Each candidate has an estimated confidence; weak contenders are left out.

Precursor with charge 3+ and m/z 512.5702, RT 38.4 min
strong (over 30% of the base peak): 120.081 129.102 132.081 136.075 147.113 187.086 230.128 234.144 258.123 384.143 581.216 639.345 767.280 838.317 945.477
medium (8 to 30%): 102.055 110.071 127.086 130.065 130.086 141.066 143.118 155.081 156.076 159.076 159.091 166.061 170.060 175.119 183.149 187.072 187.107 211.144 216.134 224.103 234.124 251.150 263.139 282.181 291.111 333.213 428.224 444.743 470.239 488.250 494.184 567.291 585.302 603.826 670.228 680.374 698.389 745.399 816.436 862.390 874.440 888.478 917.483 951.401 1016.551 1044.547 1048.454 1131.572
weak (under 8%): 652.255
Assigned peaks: 175.119 -> y1; 670.228 -> y3; 767.280 -> y4; 384.143 -> y4++; 838.317 -> y5; 951.401 -> y6; 1048.454 -> y7; 155.081 -> b2; 488.250 -> b5; 585.302 -> b6; 698.389 -> b7; 224.103 -> b3-H2O; 470.239 -> b5-H2O; 567.291 -> b6-H2O; 680.374 -> b7-H2O; 127.086 -> a2; 282.181 -> internal PLA; 120.081 -> immonium F
Ranking:
1) GPSVFPLAPC[+305.0682]SR - fairly confident, 90%
Mods: glutathionylation on C10 | Formula: C65H102N18O21S2 | Calculated mass: 1534.6908 Da | Matched intensity: 28% | Cleavages seen: 7 of 11 | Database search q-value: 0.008 | Neutral mass: 1534.689 Da | Order not fixed by the main ion series: G1-P2, S3-F5, C10-S11

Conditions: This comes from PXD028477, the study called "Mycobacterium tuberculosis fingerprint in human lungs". The study covers Homo sapiens and Mycobacterium tuberculosis H37Rv. Sample conditions: material: exhaled breath condensate; extract: total protein, trypsin digest. The proteins had been digested by trypsin. The mass spectrometer was Q Exactive HF-X.